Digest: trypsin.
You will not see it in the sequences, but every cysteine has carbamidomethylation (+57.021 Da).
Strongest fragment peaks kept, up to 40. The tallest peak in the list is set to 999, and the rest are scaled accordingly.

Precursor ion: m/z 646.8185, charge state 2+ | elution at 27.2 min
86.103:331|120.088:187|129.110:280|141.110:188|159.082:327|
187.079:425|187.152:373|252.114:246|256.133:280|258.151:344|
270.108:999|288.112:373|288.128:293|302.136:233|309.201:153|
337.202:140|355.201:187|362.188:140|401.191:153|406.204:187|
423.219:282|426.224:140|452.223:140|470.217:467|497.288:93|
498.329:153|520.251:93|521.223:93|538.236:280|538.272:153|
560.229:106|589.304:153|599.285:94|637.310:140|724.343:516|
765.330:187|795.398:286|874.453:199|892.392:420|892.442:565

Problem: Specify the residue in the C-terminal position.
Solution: Lysine (K)

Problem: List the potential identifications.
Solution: GETLPASVDFEK
Confidence: 0.99

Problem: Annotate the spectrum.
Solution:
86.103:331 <n/a>|120.088:187 <n/a>|129.110:280 <n/a>|141.110:188 <n/a>|159.082:327 <a2>|
187.079:425 <b2>|187.152:373 <n/a>|252.114:246 <n/a>|256.133:280 <n/a>|258.151:344 <y2-H2O>|
270.108:999 <b3-H2O>|288.112:373 <b3>|288.128:293 <n/a>|302.136:233 <internal-SVD>|309.201:153 <n/a>|
337.202:140 <n/a>|355.201:187 <n/a>|362.188:140 <n/a>|401.191:153 <b4>|406.204:187 <y3-NH3>|
423.219:282 <y3>|426.224:140 <n/a>|452.223:140 <n/a>|470.217:467 <internal-PASVD>|497.288:93 <n/a>|
498.329:153 <n/a>|520.251:93 <y4-H2O>|521.223:93 <y4-NH3>|538.236:280 <y4>|538.272:153 <n/a>|
560.229:106 <n/a>|589.304:153 <n/a>|599.285:94 <n/a>|637.310:140 <y5>|724.343:516 <y6>|
765.330:187 <n/a>|795.398:286 <y7>|874.453:199 <y8-H2O>|892.392:420 <n/a>|892.442:565 <y8>